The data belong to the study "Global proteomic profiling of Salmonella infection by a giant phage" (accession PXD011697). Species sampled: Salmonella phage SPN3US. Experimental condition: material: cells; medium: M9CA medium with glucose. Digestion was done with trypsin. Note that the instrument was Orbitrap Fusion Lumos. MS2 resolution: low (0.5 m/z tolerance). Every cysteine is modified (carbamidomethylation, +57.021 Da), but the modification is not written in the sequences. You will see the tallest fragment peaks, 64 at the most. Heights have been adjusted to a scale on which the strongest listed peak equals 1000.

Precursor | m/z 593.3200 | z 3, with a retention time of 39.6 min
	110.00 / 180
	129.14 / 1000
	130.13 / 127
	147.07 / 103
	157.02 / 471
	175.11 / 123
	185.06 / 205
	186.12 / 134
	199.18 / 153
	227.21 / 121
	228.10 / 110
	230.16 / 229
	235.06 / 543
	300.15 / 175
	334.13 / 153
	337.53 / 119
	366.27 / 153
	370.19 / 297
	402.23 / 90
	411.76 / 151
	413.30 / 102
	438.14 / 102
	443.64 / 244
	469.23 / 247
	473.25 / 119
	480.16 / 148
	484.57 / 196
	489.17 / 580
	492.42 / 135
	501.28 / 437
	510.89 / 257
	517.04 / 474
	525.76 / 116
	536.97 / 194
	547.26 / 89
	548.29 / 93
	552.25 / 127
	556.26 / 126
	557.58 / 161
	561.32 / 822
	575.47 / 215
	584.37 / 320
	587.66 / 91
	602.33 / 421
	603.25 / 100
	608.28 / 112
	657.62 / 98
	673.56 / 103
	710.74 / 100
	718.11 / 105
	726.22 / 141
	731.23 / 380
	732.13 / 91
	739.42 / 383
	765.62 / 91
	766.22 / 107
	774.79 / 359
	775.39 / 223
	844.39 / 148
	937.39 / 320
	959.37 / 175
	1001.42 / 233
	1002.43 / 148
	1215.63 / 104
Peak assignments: y(1) at 147.07 | y(4) at 438.14 | y(5) at 536.97 | y(6)++ at 337.53 | y(7) at 731.23 | y(7)++ at 366.27 | y(8) at 844.39 | y(9)++ at 473.25 | y(12) at 1215.63 | y(12)++ at 608.28 | y(13)++ at 657.62 | y(14)++ at 726.22 | y(15)++ at 774.79 | y(15)+++ at 517.04 | b(2) at 230.16 | b(14)+++ at 480.16 | b(15)+++ at 525.76 | y(1)-H2O at 129.14 | imm H at 110.00 | y(7) M+1 at 732.13
Proposed sequence: TKPHVNVGTIGHVD[Dehydrated]HGK
Chance of being right: 0.80
Precursor neutral mass: 1776.938 Da